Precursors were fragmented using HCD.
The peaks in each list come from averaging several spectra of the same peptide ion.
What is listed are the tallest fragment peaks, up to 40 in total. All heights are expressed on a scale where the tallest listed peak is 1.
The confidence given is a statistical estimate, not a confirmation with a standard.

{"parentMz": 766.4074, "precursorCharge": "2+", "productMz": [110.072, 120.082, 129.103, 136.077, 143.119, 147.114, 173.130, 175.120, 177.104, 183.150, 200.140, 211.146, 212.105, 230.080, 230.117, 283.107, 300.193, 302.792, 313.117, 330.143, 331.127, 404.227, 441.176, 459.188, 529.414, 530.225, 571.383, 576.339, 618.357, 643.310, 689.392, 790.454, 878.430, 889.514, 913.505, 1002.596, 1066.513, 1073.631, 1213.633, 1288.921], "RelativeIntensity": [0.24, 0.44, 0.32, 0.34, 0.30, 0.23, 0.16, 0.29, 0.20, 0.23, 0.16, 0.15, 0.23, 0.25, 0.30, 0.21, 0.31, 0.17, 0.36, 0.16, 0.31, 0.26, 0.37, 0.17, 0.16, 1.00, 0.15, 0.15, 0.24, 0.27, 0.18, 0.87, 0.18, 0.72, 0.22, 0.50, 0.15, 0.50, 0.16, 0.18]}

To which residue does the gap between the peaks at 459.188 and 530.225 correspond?
The step is 71.037; alanine (A) has residue mass 71.037 and matches it.

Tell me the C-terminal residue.
Residue: arginine (R).

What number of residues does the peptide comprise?
Residue count: 15.

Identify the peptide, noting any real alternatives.
[Carbamyl]-GETQALVTATLGTAR
Assignment confidence: firm

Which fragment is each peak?
y1 (175.120), internal-TQ-H2O (212.105), b2 (230.080), internal-TQ (230.117), b3-H2O (313.117), b3 (331.127), y4 (404.227), b4-H2O (441.176), b4 (459.188), b5 (530.225), y6 (618.357), b6 (643.310), y7 (689.392), y8 (790.454), y9 (889.514), y10 (1002.596), y11 (1073.631)

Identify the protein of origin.
Polyribonucleotide nucleotidyltransferase (pnp, P05055), residues 346 to 360.